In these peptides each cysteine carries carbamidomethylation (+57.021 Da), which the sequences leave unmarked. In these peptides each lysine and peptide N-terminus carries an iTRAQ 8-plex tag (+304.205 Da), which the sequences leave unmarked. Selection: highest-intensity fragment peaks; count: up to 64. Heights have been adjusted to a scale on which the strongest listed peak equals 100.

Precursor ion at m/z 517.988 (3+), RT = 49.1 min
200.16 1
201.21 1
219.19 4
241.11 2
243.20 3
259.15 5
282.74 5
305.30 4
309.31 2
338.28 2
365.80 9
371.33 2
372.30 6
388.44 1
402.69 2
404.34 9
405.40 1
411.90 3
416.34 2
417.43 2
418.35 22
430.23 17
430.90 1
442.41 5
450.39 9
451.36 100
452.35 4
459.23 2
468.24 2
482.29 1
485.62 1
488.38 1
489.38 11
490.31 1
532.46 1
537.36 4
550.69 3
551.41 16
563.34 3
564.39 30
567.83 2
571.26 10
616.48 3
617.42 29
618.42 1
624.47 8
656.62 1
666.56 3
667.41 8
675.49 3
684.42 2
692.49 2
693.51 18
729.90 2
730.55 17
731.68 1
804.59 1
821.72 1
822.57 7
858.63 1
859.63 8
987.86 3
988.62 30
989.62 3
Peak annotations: 451.36 is y1 +K | 564.39 is y2 +I | 282.74 is y2^2 | 693.51 is y3 +E | 822.57 is y4 +E | 411.90 is y4^2 | 418.35 is b1 +I | 489.38 is b2 +A | 617.42 is b3 +Q | 730.55 is b4 +L | 365.80 is b4^2 | 859.63 is b5 +E | 430.23 is b5^2 | 988.62 is b6 +E | 551.41 is b7^2 +I | 675.49 is y3-18 | 452.35 is y1 13C | 490.31 is b2 13C | 618.42 is b3 13C | 731.68 is b4 13C | 989.62 is b6 13C
Peptide call: IAQLEEIK
Probability correct: 99%
PTMs: only the fixed ones; Calculated monoisotopic mass: 1550.9493 Da; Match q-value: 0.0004; Source protein: ATP synthase peripheral stalk subunit b, mitochondrial (Atp5pb, P19511); Protein positions: 132-139; Neutral mass: 1550.942 Da

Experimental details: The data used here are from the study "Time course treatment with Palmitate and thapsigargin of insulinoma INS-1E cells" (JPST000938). The sample is from Rattus rattus. Sample conditions: material: INS-1E insulinoma cells; strain: INS-1E. For digestion, trypsin was used. Mass spectrometer LTQ Orbitrap Velos, fragmentation CID. MS2 resolution: low (0.5 m/z tolerance).